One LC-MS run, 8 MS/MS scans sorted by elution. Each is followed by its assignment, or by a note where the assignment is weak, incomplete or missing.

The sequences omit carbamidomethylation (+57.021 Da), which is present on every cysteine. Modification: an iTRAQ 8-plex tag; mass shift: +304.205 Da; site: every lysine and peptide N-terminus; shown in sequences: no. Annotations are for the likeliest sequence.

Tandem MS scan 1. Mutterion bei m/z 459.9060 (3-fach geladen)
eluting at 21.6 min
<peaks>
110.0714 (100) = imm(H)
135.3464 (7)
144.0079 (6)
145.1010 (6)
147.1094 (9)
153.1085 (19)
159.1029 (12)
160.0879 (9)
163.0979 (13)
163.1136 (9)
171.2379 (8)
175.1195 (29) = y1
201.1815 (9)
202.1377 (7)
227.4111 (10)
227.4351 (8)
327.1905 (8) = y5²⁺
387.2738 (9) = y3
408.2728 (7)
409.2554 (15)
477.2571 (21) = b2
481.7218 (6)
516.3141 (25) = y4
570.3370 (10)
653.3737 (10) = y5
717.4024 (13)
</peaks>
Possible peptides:
- GDM[Oxidation]THELVR, confident
Mods: oxidation on M3
Error: -4.6 ppm
Share of listed intensity explained: 53%

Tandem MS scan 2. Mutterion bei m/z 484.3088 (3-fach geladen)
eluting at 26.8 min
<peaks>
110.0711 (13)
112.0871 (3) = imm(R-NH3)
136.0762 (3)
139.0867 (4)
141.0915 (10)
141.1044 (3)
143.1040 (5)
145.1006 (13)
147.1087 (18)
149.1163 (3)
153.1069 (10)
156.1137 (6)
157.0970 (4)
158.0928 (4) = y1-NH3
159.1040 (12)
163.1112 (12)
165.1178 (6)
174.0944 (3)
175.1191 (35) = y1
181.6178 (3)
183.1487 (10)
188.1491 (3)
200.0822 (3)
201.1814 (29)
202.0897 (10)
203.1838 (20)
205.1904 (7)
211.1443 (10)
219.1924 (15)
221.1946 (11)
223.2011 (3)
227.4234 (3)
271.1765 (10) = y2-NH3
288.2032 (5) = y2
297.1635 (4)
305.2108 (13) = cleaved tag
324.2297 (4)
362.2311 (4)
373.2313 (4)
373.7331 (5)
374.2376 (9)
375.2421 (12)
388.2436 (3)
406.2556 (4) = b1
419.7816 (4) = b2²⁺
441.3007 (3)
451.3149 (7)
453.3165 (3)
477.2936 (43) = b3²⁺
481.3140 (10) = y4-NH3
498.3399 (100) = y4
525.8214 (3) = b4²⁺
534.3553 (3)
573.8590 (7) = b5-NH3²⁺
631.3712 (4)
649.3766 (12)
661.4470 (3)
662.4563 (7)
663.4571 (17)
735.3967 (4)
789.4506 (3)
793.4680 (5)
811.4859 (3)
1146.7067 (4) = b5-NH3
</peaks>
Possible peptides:
- TKDPIIR, likely
- TKDPLLR, unlikely

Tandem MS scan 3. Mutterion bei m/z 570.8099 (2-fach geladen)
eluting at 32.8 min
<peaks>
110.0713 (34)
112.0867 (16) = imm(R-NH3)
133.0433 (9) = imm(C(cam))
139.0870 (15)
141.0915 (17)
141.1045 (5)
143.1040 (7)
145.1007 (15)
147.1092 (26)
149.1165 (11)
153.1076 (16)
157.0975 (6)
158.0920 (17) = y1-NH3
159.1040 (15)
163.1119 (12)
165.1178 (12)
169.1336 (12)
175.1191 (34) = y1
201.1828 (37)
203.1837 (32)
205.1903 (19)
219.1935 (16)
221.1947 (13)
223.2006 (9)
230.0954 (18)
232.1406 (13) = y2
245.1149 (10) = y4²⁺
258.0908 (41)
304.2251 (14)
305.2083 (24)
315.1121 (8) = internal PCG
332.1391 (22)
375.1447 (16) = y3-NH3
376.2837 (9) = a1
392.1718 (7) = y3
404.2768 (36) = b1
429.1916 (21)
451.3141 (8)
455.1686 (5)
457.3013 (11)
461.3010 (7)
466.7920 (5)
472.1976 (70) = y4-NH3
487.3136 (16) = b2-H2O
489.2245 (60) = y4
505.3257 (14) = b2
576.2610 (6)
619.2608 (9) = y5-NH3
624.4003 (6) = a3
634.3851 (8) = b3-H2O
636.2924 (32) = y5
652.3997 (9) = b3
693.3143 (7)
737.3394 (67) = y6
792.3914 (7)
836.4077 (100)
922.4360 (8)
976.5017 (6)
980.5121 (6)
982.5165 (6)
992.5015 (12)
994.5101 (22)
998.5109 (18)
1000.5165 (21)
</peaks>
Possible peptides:
- VTFPCGR, confident
Mods: only the fixed ones
Error: -1.0 ppm
Share of listed intensity explained: 39%

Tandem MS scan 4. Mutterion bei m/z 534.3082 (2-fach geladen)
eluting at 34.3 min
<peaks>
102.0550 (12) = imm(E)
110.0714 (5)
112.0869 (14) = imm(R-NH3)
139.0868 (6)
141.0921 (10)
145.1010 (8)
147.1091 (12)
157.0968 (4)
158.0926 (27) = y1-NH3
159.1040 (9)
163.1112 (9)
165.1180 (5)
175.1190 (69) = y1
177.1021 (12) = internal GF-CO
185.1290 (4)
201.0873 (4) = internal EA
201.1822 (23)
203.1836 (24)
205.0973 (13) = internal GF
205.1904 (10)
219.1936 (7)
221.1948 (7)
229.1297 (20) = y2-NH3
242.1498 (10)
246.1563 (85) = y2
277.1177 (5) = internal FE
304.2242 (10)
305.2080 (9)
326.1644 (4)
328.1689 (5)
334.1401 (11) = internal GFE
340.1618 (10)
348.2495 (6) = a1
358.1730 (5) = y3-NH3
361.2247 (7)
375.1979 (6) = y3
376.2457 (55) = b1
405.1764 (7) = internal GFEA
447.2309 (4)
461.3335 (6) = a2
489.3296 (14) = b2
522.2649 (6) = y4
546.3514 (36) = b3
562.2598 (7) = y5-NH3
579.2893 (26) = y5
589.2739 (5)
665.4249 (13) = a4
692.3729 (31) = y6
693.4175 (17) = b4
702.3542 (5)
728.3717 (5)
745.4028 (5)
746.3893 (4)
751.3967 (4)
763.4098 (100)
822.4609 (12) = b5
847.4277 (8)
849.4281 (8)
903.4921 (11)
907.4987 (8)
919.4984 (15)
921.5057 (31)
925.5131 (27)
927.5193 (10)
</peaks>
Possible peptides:
- ALGFEAR, confident
Mods: only the fixed ones
Error: -5.6 ppm
Share of listed intensity explained: 54%

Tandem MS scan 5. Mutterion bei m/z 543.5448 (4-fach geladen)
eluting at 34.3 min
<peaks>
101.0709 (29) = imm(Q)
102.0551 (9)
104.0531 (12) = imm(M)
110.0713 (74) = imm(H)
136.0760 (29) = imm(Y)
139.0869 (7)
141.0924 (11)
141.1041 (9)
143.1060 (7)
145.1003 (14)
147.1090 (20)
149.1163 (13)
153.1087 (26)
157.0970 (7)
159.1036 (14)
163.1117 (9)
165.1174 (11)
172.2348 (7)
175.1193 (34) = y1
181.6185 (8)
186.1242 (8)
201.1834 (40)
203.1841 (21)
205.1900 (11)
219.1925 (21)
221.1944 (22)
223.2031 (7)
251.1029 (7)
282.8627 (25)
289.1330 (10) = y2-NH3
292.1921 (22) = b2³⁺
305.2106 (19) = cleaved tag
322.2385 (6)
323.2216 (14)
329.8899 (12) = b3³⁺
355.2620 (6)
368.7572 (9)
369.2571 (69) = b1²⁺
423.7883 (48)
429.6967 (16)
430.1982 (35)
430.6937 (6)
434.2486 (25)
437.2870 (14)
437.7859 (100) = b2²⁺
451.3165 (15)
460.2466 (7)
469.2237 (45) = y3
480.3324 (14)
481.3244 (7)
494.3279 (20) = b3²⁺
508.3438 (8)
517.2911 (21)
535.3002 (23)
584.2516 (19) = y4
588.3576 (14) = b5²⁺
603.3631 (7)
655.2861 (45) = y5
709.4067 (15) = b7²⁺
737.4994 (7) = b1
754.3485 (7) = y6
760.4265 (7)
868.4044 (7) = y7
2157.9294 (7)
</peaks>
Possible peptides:
- KHIMGQNVADYMR, confident
Mods: only the fixed ones
Error: -4.6 ppm
Share of listed intensity explained: 48%

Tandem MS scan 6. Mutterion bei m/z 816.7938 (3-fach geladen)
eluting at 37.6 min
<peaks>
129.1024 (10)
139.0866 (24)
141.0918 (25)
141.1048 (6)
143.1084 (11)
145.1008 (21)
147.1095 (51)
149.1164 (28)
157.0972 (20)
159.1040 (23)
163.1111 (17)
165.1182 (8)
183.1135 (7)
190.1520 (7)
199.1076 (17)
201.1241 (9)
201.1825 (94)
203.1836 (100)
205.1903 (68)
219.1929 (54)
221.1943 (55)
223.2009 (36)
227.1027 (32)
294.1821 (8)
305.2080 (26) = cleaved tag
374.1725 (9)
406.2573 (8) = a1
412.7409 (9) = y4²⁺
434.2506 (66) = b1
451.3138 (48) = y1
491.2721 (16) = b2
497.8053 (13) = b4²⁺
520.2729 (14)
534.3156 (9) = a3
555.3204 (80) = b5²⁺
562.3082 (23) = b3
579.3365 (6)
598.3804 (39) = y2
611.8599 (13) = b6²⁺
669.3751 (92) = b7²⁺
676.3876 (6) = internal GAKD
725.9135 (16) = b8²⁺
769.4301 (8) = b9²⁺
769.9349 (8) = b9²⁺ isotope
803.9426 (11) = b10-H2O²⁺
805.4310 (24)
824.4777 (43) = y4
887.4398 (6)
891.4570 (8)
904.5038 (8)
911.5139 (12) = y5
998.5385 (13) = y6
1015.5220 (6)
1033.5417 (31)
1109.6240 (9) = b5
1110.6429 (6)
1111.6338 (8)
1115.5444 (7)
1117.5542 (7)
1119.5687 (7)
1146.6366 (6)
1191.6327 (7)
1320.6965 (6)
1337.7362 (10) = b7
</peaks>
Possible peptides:
- EGAKDIDISSPEFK, confident
Mods: only the fixed ones
Error: -3.3 ppm
Share of listed intensity explained: 39%

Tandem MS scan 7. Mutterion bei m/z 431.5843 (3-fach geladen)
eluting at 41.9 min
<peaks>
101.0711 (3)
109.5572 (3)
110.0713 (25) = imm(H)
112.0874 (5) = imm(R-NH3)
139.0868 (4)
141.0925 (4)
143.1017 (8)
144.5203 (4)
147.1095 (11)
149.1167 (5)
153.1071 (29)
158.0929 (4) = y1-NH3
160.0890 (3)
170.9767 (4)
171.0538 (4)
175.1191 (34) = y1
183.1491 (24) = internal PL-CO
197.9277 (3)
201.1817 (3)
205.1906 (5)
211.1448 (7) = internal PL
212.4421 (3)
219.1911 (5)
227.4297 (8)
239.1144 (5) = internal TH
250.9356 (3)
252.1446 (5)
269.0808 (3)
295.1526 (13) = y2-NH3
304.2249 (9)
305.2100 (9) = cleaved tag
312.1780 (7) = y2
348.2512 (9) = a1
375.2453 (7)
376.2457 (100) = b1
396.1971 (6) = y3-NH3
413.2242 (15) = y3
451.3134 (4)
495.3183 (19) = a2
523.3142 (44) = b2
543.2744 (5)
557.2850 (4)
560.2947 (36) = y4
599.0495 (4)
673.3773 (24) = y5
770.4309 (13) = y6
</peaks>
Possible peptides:
- AFPLFTHR, confident
Mods: only the fixed ones
Error: -2.6 ppm
Share of listed intensity explained: 72%

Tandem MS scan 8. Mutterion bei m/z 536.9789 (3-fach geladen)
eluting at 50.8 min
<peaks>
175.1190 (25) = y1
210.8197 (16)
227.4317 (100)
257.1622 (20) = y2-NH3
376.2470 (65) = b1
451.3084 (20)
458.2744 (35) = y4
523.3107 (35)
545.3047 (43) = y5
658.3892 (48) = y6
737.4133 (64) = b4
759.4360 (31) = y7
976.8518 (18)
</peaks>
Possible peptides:
- AFVDLTLSPSVR, confident
Mods: only the fixed ones
Error: -2.5 ppm
Share of listed intensity explained: 64%

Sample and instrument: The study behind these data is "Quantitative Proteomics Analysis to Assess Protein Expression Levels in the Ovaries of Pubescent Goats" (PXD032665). The origin of the sample is Capra hircus. Conditions of this sample: strain: Anhui white goat; material: ovary; itraq mix: prepubertal and pubertal ovaries. Digestion enzyme: trypsin. MS/MS acquired on Q Exactive HF.